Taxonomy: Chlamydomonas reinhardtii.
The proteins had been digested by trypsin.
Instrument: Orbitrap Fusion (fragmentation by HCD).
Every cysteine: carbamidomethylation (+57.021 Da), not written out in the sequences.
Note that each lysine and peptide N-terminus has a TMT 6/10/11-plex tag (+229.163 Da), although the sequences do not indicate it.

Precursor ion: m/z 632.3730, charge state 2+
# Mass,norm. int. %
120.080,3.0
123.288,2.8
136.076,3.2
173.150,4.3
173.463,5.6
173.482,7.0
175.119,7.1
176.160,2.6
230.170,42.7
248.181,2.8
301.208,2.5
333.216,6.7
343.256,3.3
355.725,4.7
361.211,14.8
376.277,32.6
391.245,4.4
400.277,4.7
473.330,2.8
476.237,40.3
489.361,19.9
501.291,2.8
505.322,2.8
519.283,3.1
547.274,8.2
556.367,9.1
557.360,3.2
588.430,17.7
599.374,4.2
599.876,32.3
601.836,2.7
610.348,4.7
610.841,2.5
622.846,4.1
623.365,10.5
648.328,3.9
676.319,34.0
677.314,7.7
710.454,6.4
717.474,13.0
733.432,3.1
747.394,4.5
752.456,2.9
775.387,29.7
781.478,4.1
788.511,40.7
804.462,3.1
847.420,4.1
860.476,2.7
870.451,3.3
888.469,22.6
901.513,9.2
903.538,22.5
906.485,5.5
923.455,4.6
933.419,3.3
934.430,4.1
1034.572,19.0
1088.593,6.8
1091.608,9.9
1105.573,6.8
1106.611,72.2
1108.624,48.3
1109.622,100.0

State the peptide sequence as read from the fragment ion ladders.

For the precursor at m/z 632.3730 in charge state 2+, the neutral mass is 1262.731 Da.

y series, reading in from the C-terminus, initial value water plus a proton (19.018):
y1 376.277: +357.259 = K(+229.16)
y2 489.361: +113.084 = L/I
y3 588.430: +99.069 = V
y4 717.474: +129.044 = E
y5 788.511: +71.037 = A
y6 903.538: +115.027 = D
Interval from the last y ion to the full peptide (MH+): 360.20 = M with the terminal +229.16

Beginning at a proton (1.007), read the b ions from the N-terminus:
b1 361.211: +360.204 = M with the terminal +229.16
b2 476.237: +115.026 = D
b3 547.274: +71.037 = A
b4 676.319: +129.045 = E
b5 775.387: +99.068 = V
b6 888.469: +113.082 = L/I
Gap from the last b ion to MH+ - H2O: 357.26 = K(+229.16)

matched_peptide = MDAEVLK; calculated_mass = 1262.731 Da. The ladders do not distinguish L from I.

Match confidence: 0.99
Peak assignments: 230.170 (intact tag), 333.216 (a1), 361.211 (b1), 376.277 (y1), 476.237 (b2), 489.361 (y2), 519.283 (a3), 547.274 (b3), 588.430 (y3), 623.365 (p-H2O++), 648.328 (a4), 676.319 (b4), 717.474 (y4), 747.394 (a5), 775.387 (b5), 788.511 (y5), 860.476 (a6), 888.469 (b6), 903.538 (y6)